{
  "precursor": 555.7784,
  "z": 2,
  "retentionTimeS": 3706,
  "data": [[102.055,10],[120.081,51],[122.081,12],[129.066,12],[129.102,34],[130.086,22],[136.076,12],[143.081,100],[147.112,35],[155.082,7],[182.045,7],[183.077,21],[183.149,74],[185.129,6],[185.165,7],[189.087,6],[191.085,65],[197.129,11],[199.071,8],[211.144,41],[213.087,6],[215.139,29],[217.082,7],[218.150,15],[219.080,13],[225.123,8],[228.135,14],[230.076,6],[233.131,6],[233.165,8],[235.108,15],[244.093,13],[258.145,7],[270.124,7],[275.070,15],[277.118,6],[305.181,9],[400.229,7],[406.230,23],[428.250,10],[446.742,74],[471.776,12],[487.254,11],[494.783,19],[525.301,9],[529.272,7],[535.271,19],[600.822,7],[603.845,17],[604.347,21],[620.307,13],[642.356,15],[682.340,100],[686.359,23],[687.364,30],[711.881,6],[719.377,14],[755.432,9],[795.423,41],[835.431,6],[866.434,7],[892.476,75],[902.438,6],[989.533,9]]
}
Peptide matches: {"SMPLFETSAK": "very high, 99%"}
Modified residues: none
Chemical formula: C49H79N11O16S
Theoretical neutral mass: 1109.5427 Da
Matched intensity: 55%
Protein: Ras-related protein Rab-33B (RAB33B, Q9H082)
Location: 171-180
Species: Homo sapiens
Neutral mass: 1109.542 Da
Residues the ladder does not order: S1-M2
Fragment ions: 102.055 [imm. E], 120.081 [imm. F], 129.102 [y1-H2O], 130.086 [y1-NH3], 147.112 [y1], 183.149 [internal PL-CO], 189.087 [internal TS], 191.085 [a2], 211.144 [internal PL], 218.150 [y2], 219.080 [b2], 277.118 [internal FE], 305.181 [y3], 406.230 [y4], 446.742 [y8++], 487.254 [internal PLFE], 535.271 [y5], 682.340 [y6], 795.423 [y7], 892.476 [y8]

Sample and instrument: organism=Homo sapiens. These are HCD spectra.